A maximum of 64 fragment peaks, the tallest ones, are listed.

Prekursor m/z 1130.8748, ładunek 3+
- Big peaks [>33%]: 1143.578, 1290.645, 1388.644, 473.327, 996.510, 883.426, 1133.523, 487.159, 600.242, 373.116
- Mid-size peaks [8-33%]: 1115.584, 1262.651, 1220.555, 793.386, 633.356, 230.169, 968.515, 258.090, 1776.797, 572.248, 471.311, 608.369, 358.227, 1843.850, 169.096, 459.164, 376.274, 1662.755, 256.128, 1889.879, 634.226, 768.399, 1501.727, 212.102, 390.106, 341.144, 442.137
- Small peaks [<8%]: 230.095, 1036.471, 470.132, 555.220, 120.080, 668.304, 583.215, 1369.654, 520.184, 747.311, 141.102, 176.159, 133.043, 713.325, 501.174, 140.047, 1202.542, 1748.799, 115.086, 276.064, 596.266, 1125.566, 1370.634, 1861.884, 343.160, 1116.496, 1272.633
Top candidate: (tmt)-QIHC(cam)DLFFPC(cam)DNLLPASPNEC(cam)C(cam)PK(tmt) 0.99
Precursor mass error: -1.3 ppm; Source protein: VWFC domain-containing protein (NEMVEDRAFT_v1g203613, A7RXH8); Organism: Nematostella vectensis; Neutral mass: 3389.603 Da
Fragment annotation: {"b7+": 1143.578, "b8+": 1290.645, "y10+": 1388.644, "y2+": 473.327, "b6+": 996.510, "b5+": 883.426, "y7+": 1133.523, "int PC(cam)DN": 487.159, "int PC(cam)DNL": 600.242, "int PC(cam)D": 373.116, "a7+": 1115.584, "a8+": 1262.651, "y8+": 1220.555, "y4+": 793.386, "y3+": 633.356, "tag ion": 230.169, "a6+": 968.515, "int PC(cam)": 258.090, "b12+": 1776.797, "b2+": 471.311, "b3+": 608.369, "b1+": 358.227, "int PA": 169.096, "y1+": 376.274, "b11+": 1662.755, "int PAS": 256.128, "b13+": 1889.879, "b4+": 768.399, "y11+": 1501.727, "int PN": 212.102, "int C(cam)DN": 390.106, "int PNE": 341.144, "int PC(cam)-CO": 230.095, "y6+": 1036.471, "imm F": 120.080, "int FPC(cam)D": 520.184, "int PA-CO": 141.102, "imm C(cam)": 133.043, "int PC(cam)DNLL": 713.325, "int PNEC(cam)": 501.174, "y8-H2O+": 1202.542, "a12+": 1748.799, "int C(cam)D": 276.064, "int PASPNE": 596.266, "b7-H2O+": 1125.566, "y10-H2O+": 1370.634, "a13+": 1861.884, "int DNL": 343.160, "y7-NH3+": 1116.496, "b8-H2O+": 1272.633}

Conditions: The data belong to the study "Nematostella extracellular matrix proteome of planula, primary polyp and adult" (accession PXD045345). Biological source: Nematostella vectensis. Conditions of this sample: material: decellularized mesoglea (extracellular matrix). Proteolysis: trypsin. The peptides were measured on Q Exactive.